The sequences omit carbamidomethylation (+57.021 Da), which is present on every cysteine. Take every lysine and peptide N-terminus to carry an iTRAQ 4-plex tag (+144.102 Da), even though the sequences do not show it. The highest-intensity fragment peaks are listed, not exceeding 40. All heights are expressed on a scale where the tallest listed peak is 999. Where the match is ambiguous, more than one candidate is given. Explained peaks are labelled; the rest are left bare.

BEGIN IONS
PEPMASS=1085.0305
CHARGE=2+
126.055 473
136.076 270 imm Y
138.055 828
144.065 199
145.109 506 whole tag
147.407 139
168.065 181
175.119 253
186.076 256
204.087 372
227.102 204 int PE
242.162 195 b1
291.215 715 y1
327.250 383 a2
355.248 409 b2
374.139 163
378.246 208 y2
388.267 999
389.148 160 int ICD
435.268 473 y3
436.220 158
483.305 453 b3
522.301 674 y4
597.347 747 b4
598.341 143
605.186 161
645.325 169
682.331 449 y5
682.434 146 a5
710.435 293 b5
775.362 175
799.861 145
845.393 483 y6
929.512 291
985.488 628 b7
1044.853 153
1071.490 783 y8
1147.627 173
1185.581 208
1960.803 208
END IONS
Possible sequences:
#1 PIQNICDLPEYCSGSK	firm
Mods: only the fixed ones; Elemental formula: C87[13C]6H149N23[15N]2O30S2; Calculated mass: 2168.0486 Da; Error: -1.0 ppm

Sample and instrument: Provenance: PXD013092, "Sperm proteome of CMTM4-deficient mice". Organism of origin: Mus musculus. Sample details: material: sperm; itraq mix: Cmtm4 knockout and wild type. Proteins were digested with trypsin. MS instrument: Q Exactive.